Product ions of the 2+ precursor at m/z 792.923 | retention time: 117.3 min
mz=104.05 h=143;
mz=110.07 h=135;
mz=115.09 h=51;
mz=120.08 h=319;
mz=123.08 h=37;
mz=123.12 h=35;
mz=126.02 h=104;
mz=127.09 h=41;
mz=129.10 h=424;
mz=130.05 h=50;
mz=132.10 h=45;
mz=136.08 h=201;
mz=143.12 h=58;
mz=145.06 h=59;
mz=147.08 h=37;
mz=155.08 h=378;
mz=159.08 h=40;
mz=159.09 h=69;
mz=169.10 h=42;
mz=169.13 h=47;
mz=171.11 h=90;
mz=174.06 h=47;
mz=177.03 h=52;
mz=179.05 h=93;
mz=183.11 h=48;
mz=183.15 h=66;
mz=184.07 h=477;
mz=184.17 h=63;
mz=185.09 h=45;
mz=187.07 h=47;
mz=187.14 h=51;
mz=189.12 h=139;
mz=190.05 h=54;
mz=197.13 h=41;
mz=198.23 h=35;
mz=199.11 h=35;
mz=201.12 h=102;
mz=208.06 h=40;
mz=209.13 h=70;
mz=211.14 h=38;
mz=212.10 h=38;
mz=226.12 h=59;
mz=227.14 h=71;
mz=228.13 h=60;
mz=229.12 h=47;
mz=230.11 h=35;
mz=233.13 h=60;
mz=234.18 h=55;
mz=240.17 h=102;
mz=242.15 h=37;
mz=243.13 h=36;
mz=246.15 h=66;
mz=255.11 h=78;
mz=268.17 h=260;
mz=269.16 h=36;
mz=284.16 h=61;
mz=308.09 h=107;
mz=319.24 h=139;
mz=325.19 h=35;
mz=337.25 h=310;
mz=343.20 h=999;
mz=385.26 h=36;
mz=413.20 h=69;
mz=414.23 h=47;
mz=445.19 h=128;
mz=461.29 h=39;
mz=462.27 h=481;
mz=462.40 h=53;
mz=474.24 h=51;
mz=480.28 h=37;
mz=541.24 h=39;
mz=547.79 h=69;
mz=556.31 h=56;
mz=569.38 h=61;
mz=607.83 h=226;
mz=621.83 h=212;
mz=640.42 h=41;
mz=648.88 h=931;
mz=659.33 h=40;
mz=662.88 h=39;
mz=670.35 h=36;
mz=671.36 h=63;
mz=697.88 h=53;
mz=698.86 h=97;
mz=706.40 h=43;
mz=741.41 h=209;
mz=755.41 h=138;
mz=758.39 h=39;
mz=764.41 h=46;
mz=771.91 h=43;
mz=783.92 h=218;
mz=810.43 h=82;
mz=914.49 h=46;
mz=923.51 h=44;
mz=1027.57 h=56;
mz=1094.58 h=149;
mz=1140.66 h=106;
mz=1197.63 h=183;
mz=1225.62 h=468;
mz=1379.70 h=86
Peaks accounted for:
* 189.12 = y2 +LG
* 246.15 = y3 +G
* 343.20 = y4 +P
* 474.24 = y5 +M
* 758.39 = y9
* 914.49 = y10 +R
* 1027.57 = y11 +L
* 1140.66 = y12 +L
* 648.88 = y13^2 +R
* 706.40 = y14^2 +D
* 174.06 = b1 +[+42.0106]-M
* 445.19 = b3 +DR
* 671.36 = b5 +LL
* 556.31 = b10^2
* 621.83 = b11^2 +M
* 670.35 = b12^2 +P
* 698.86 = b13^2 +G
* 755.41 = b14^2 +L
* 171.11 = y2-H2O
* 228.13 = y3-H2O
* 325.19 = y4-H2O
* 697.88 = y14-NH3^2
* 541.24 = b4-NH3
* 810.43 = b6-NH3
* 923.51 = b7-NH3
* 1094.58 = b10-NH3
* 547.79 = b10-NH3^2
* 1225.62 = b11-NH3
* 1379.70 = b13-NH3
* 783.92 = precursor-H2O^2
* 127.09 = int(PG-CO)
* 155.08 = int(PG)
* 268.17 = int(PGL)
* 104.05 = imm M
Call: [+42.0106]-MDRLLRLGGGMPGLG
Conf.: 0.99
Modifications: acetylation on the N-terminus
Formula: C67H117N21O19S2
Calculated mass: 1583.8276 Da
Intensity explained: 48%
Protein's organism: Mus musculus
Measured neutral mass: 1583.831 Da
Order not fixed by the main ion series: L7-G10

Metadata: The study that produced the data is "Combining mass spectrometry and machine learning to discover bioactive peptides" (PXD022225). Derived from Mus musculus. Was there a digestion step? No, the peptides were measured without protease treatment. MS/MS fragmentation: HCD.